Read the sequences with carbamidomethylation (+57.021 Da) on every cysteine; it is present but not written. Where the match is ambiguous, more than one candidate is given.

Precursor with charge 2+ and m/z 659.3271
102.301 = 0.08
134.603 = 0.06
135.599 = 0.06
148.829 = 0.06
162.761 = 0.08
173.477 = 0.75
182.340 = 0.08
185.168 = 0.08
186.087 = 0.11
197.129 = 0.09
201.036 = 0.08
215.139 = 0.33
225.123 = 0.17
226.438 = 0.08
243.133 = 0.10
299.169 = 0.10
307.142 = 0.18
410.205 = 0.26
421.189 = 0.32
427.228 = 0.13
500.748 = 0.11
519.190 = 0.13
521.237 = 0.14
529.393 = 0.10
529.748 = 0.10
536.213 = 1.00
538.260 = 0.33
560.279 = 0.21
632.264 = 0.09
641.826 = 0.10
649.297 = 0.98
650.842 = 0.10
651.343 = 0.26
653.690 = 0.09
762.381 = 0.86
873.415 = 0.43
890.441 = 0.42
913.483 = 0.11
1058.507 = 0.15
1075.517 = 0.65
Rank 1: ELGQQLIDNCK [very strong, 99%]
Mods: only the fixed ones
Error: +0.1 ppm
Matched intensity: 74%
Bond coverage: 7 of 10
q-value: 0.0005
Protein match: Fatty acid synthase subunit alpha (fas2, B6K892)
Location: 466-476
Residues whose order the peaks leave open: E1-L2, G3-Q4, C10-K11
Annotation: y4 536.213, y5 649.297, y6 762.381, y9 1075.517, y7-NH3 873.415, y7 890.441, a2 215.139, y9^2 538.260, y3 421.189, b4-H2O 410.205, b6-H2O 651.343, y2 307.142, b2-H2O 225.123, internal LGQQ 427.228, y4-NH3 519.190, y8-H2O^2 500.748, internal GQ 186.087, b2 243.133, y9-NH3^2 529.748, internal LGQ 299.169, y5-NH3 632.264

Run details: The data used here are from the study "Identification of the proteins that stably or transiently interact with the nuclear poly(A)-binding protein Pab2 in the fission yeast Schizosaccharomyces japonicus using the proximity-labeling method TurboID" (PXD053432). The sample derives from Schizosaccharomyces japonicus. The study asks which proteins stably or transiently associate with the nuclear poly(A)-binding protein Pab2 in fission yeast Schizosaccharomyces japonicus, as part of work on Pab2's role in centromeric heterochromatin. Biotinylated proteins from a strain expressing Pab2-TurboID were compared with those from the untagged parental strain. Sample conditions: material: vegetative cells; genotype: parental strain (untagged); treatment: no bait (parental control); extract: streptavidin enrichment of biotinylated proteins. Proteolysis was carried out with trypsin. Spectra were acquired by HCD fragmentation; the instrument was Orbitrap Fusion.